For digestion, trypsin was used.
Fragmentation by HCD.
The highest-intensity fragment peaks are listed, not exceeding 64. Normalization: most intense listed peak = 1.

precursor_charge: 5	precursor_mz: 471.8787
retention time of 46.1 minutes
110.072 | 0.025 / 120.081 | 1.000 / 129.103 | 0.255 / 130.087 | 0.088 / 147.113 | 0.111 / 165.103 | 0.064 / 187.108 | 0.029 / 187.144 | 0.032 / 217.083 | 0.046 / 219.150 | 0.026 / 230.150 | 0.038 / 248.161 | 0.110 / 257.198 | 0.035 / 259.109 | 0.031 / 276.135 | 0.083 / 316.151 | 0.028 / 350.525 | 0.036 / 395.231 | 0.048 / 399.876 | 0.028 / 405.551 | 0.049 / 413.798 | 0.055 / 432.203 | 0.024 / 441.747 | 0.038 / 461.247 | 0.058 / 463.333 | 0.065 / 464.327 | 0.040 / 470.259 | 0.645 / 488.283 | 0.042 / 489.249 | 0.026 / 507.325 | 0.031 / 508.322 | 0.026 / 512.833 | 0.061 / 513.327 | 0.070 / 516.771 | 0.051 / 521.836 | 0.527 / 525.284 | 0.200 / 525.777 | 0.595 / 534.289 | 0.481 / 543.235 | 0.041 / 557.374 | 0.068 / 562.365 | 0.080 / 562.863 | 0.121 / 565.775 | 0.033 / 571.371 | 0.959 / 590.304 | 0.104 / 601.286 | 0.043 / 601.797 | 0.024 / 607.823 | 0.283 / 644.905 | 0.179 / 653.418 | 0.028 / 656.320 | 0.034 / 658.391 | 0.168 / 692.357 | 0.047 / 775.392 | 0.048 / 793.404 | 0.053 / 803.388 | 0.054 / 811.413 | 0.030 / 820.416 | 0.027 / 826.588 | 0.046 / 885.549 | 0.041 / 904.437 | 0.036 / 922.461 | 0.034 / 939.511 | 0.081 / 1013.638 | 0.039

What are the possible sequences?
{"KKKKTIVTDVFQGSMRIFTK": "99%"}

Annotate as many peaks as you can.
120.081: immonium F
571.371: b_10++
470.259: y_8++
525.777: y_9-NH3++
521.836: b_9++
534.289: y_9++
607.823: y_10++
129.103: b_2++
525.284: y_9-H2O++
644.905: b_11++
562.863: b_10-NH3++
147.113: y_1
248.161: y_2
130.087: y_1-NH3
276.135: internal-FQ
939.511: y_8
562.365: b_10-H2O++
513.327: b_9-NH3++
512.833: b_9-H2O++
413.798: b_7++
405.551: y_10+++
395.231: y_3
217.083: internal-TD
826.588: b_7
464.327: b_8++
230.150: y_2-H2O
441.747: y_7++
257.198: b_2
316.151: internal-VTD
432.203: internal-GSMR